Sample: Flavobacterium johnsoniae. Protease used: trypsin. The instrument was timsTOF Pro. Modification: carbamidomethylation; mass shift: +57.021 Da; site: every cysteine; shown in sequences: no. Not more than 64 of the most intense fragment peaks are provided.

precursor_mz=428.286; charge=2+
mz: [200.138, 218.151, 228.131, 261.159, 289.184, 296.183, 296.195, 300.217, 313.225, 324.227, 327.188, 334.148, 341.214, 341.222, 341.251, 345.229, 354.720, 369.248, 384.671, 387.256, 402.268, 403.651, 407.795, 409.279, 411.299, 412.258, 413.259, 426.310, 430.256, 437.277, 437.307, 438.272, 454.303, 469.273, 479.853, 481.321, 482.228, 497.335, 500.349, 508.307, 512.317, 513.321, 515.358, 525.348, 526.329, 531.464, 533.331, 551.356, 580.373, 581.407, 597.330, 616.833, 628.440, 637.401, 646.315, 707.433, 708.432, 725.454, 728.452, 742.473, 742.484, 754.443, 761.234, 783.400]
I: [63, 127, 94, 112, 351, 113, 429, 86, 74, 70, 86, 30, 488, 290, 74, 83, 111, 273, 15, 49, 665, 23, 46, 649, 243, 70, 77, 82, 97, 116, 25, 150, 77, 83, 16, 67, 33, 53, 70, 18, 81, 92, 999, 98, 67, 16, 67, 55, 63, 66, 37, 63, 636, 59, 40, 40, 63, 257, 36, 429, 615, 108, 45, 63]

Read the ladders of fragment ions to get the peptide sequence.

Neutral precursor mass: 854.557 Da, from m/z 428.286 at charge 2+.

y series, reading in from the C-terminus, initial value water plus a proton (19.018):
y2 218.151: +199.133 = a gap consistent with A + K
y3 289.184: +71.033 = A
y4 402.268: +113.084 = L/I
y5 515.358: +113.090 = L/I
y6 628.440: +113.082 = L/I
y7 742.484: +114.044 = N
Remainder from the last y ion to MH+: 113.08 = L/I

b series, read from the N-terminus, beginning at a proton (1.007):
b2 228.131: +227.124 = a gap consistent with A + R, or L/I + N, or Q + V
b3 341.222: +113.091 = L/I
b4 454.303: +113.081 = L/I

That gives LNLLLA(199.133 Da); these steps do not settle the rest. Mass does not tell L from I, so L stands for either.

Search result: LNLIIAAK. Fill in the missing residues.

AK weighs 199.132, for the gap of 199.133.
Total: 854.559 Da calculated, 854.557 Da from the precursor.

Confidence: almost certain
Explained peaks: 515.358 [y5], 402.268 [y4], 628.440 [y6], 742.484 [y7], 289.184 [y3], 341.222 [b3], 369.248 [internal-IIAA], 725.454 [y7-17], 411.299 [internal-LIIA], 218.151 [y2], 437.277 [b4-17], 228.131 [b2], 426.310 [a4], 454.303 [b4], 313.225 [a3], 200.138 [a2]